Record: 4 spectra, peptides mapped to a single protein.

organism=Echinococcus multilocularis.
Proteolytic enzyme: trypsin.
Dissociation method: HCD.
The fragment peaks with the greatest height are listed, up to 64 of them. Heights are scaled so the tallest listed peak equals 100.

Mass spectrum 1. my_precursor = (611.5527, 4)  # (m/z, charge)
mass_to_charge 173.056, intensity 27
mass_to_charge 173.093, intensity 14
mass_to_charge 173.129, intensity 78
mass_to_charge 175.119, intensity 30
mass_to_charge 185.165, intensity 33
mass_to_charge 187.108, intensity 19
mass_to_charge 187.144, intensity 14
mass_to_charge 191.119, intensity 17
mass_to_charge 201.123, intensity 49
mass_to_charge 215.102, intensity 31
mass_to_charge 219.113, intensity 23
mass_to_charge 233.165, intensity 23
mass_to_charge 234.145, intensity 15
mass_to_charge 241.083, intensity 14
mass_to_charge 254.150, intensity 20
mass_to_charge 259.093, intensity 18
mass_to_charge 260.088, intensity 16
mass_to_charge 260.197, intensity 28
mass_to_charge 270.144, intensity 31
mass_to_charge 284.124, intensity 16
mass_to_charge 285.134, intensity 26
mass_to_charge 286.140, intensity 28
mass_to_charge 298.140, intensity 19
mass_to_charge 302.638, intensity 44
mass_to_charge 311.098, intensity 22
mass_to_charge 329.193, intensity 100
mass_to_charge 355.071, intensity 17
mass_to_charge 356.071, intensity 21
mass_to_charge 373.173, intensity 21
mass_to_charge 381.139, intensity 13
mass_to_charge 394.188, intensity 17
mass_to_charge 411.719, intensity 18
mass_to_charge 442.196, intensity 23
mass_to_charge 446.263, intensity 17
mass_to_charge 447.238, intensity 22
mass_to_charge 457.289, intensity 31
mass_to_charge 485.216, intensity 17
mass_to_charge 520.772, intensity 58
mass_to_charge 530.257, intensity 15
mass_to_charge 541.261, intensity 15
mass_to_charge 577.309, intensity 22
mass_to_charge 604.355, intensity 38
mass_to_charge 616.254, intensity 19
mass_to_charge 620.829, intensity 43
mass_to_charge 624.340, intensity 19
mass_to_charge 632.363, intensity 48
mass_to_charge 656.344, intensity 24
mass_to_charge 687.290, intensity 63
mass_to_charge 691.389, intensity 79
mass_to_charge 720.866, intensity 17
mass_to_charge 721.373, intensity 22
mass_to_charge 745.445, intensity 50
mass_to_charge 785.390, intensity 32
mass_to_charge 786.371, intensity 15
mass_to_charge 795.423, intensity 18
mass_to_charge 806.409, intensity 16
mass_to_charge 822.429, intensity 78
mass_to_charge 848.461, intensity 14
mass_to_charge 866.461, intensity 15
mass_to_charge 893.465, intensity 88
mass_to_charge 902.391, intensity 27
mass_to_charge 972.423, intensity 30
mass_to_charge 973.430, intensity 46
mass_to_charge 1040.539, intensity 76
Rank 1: GDSSLVDSIEEASLFAMSFKPGR
ID confidence: 99%
Annotated peaks: {"b2": 173.06, "internal-SL-CO": 173.13, "y1": 175.12, "internal-VD-CO": 187.11, "internal-FA-CO": 191.12, "internal-SL": 201.12, "internal-VD": 215.10, "internal-FA": 219.11, "internal-EE-H2O": 241.08, "internal-EE": 259.09, "b3": 260.09, "y3": 329.19, "y7++": 411.72, "b5-H2O": 442.20, "y8++": 447.24, "y4": 457.29, "y9++": 520.77, "b6-H2O": 541.26, "y10++": 577.31, "y5": 604.36, "y11++": 620.83, "y12++": 656.34, "y6": 691.39, "y13++": 720.87, "y13++ M+1": 721.37, "y14++": 785.39, "y7": 822.43, "y8": 893.47, "y9": 1040.54}
Probably co-isolated: HFAEMAVDAILSVADIK [z=3] - y2 260.20, b2 285.13, y4 446.26, b4 485.22, b5 616.25, y6 632.36, b6 687.29, y7 745.45, b9 972.42

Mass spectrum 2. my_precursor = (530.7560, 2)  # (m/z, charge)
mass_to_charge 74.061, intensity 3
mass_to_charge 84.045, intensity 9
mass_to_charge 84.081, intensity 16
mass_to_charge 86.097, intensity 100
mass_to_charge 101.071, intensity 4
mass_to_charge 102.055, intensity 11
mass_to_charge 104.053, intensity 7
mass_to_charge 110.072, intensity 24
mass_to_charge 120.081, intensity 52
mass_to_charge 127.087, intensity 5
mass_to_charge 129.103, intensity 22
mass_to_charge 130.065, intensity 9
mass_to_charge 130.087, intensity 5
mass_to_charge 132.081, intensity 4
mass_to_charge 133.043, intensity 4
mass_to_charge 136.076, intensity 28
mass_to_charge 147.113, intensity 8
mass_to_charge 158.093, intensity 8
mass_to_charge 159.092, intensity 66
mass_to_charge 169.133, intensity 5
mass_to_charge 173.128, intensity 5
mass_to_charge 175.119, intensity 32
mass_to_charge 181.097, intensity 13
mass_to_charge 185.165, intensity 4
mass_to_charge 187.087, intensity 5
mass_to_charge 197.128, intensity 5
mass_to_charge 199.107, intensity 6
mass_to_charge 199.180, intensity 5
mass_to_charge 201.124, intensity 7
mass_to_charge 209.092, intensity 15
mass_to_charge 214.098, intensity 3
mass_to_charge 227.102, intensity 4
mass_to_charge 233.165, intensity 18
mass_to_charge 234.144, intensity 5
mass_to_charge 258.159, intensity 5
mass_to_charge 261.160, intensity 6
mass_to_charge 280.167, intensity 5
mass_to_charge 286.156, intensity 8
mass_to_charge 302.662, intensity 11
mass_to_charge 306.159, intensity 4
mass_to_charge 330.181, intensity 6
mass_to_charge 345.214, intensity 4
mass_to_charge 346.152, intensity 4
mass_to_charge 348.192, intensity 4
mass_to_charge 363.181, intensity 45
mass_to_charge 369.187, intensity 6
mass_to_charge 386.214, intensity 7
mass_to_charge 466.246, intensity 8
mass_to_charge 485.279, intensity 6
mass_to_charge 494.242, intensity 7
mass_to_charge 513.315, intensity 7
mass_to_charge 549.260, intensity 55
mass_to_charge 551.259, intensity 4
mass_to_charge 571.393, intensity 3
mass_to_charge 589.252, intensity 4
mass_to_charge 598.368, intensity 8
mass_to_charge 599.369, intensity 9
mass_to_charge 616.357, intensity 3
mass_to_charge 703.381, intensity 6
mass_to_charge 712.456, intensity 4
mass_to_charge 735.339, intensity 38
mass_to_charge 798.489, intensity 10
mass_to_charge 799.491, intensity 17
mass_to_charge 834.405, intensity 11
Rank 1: EPVWWGMR
ID confidence: 99%
Annotated peaks: {"immonium E-H2O": 84.05, "a1": 102.06, "immonium M": 104.05, "y1-NH3": 158.09, "immonium W": 159.09, "y1": 175.12, "a2": 199.11, "b2-H2O": 209.09, "b2": 227.10, "y2": 306.16, "y3-NH3": 346.15, "y3": 363.18, "b4-H2O": 494.24, "y4": 549.26, "y5": 735.34, "y6": 834.41}
Probably co-isolated: IFSIIVPNR [z=2] - b2 261.16, b3 348.19, y3 386.21, y4 485.28, y5 598.37

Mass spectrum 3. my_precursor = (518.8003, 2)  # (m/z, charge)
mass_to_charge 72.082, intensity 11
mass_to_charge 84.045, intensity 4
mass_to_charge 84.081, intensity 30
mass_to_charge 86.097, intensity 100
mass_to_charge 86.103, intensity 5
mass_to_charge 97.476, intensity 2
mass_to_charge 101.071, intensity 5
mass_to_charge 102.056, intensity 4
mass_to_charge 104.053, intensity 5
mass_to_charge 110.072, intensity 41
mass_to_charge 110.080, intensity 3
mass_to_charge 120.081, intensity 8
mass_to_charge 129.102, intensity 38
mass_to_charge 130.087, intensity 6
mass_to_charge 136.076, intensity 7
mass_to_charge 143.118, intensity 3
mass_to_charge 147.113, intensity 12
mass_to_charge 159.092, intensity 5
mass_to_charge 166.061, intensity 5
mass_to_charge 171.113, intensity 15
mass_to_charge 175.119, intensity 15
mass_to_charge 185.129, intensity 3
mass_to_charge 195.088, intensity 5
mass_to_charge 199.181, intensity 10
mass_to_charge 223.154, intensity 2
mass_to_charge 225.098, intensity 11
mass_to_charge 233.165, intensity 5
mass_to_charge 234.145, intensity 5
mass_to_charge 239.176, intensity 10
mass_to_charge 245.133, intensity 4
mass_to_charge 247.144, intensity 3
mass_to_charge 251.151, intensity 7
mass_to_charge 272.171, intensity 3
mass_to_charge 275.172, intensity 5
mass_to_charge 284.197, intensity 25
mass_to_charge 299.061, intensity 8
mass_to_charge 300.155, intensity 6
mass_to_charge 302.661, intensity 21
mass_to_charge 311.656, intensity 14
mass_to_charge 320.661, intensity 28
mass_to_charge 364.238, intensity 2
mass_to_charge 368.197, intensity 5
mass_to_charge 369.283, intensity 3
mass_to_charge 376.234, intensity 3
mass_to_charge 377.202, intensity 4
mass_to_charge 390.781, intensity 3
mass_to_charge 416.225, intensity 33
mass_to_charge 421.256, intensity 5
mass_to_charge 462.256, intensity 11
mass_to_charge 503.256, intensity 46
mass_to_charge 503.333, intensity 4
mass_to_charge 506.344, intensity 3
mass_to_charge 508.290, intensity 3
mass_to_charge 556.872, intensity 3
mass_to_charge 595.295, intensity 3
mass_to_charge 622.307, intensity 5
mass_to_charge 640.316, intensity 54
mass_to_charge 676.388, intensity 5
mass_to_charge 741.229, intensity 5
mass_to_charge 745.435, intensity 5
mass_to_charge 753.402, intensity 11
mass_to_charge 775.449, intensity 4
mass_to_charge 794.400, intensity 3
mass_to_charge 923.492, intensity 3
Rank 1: IGLIHSPSGR
ID confidence: 99%
Annotated peaks: {"immonium L/I": 86.10, "immonium H": 110.07, "a2": 143.12, "b2": 171.11, "y1": 175.12, "internal-IH-CO": 223.15, "internal-HS": 225.10, "internal-IH": 251.15, "b3": 284.20, "y6-H2O++": 311.66, "y6++": 320.66, "y7-H2O++": 368.20, "y7++": 377.20, "y4": 416.23, "internal-GLIH": 421.26, "y9++": 462.26, "y5": 503.26, "y6-H2O": 622.31, "y6": 640.32, "y7": 753.40}

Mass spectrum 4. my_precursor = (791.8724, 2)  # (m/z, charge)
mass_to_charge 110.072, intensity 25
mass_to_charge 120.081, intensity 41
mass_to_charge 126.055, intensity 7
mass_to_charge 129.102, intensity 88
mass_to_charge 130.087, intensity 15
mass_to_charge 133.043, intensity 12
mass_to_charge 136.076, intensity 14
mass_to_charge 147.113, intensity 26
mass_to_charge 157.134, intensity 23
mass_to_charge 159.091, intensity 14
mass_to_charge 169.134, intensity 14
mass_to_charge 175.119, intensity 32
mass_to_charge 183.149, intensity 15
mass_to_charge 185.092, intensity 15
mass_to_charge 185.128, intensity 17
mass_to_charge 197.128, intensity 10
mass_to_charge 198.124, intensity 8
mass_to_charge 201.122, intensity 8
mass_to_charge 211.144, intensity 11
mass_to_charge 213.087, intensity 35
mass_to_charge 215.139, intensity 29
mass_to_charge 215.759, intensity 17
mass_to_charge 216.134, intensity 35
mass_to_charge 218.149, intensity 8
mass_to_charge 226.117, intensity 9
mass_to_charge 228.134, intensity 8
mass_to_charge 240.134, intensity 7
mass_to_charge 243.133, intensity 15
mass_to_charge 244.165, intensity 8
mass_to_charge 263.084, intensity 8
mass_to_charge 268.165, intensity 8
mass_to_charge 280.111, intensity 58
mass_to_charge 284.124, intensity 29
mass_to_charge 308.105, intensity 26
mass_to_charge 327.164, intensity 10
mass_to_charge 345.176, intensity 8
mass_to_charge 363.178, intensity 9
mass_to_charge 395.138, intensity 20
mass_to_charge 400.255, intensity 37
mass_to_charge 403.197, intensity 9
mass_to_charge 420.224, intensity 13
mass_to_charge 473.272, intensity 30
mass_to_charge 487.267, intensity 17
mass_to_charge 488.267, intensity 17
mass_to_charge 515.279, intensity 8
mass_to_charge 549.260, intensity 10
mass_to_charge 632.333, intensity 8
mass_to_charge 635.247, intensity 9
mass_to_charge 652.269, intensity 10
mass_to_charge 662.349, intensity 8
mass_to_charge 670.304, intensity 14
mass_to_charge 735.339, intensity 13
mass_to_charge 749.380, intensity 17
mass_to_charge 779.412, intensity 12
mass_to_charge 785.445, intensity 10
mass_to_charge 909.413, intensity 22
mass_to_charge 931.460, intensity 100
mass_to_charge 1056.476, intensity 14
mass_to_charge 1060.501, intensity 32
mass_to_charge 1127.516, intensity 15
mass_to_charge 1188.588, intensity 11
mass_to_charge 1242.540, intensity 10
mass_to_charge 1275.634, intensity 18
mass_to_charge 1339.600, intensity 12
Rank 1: C(+57.02)FSKEPVWWGMR
ID confidence: 95%
Annotated peaks: {"immonium F": 120.08, "a1": 133.04, "immonium W": 159.09, "y1": 175.12, "a2": 280.11, "b2": 308.11, "internal-SKE-H2O": 327.16, "internal-SKE": 345.18, "y3": 363.18, "b3": 395.14, "y4": 549.26, "b5-NH3": 635.25, "b5": 652.27, "y5": 735.34, "y7": 931.46, "y8": 1060.50, "y9": 1188.59, "y10": 1275.63}
Probably co-isolated: IEPDAFC(+57.02)SFDGPVK [z=2] - y1 147.11, b2 243.13, y4 400.26, y5 515.28, y6 662.35, y7 749.38, y8 909.41, y9 1056.48, y10 1127.52, y11 1242.54, y12 1339.60

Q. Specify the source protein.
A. Fascin 2 (EmuJ_000181100, A0A087W040).

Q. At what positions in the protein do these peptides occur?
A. IGLIHSPSGR (19-28), CFSKEPVWWGMR (127-138), EPVWWGMR (131-138), GDSSLVDSIEEASLFAMSFKPGR (220-242).

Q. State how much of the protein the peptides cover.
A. 45 of its 697 residues (6%).